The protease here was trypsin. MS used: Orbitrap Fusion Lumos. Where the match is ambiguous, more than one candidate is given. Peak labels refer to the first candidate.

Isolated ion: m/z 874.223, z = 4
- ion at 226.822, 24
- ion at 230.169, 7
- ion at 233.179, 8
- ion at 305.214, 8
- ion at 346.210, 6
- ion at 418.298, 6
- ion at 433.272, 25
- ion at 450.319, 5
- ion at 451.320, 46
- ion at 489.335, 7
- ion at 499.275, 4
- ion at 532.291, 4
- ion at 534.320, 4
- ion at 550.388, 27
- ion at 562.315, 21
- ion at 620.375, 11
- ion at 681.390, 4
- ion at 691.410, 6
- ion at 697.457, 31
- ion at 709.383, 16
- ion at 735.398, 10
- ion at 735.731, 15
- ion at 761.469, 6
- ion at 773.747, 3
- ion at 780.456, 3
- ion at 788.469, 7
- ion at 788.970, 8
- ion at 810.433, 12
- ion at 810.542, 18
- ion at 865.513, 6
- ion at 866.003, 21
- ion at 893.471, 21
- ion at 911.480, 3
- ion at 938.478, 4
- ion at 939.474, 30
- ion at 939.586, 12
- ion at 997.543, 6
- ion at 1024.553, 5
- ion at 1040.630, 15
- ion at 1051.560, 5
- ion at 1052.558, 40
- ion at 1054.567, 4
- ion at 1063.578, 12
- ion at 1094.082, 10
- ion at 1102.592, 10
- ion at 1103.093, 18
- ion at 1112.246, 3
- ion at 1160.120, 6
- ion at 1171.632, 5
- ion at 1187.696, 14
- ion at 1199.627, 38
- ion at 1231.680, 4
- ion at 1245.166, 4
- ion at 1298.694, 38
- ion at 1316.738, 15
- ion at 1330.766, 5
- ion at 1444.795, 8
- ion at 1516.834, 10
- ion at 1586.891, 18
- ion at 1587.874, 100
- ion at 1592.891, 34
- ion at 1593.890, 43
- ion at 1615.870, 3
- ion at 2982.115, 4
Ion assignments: [(997.54, "y8"), (499.28, "y8(2+)"), (788.47, "y13(2+)"), (1102.59, "y20(2+)"), (735.40, "y20(3+)"), (489.34, "b2"), (620.38, "b3"), (691.41, "b4"), (893.47, "b6"), (1063.58, "b8"), (1094.08, "y20-17(2+)"), (305.21, "tag ion"), (735.73, "y20(3+) isotope"), (788.97, "y13(2+) isotope"), (1103.09, "y20(2+) isotope")]
Best candidate: [TMTpro]-AIMASDLGLNPNSAGSDIRVPLPPLTEERR
Probability: 90%
Modified residues: a TMTpro tag on the N-terminus | Elemental formula: C144[13C]7H254N42[15N]2O48S | Intensity explained: 17%
Likely co-fragmented peptide: [TMTpro]-QEFTELFVK[TMTpro] [z=2] - y1 451.32, y2 550.39, b2 562.32, y3 697.46, b3 709.38, b4 810.43, y4 810.54, b5 939.47, y5 939.59, y6 1040.63, b6 1052.56, y7 1187.70, b7 1199.63, b8 1298.69, y8 1316.74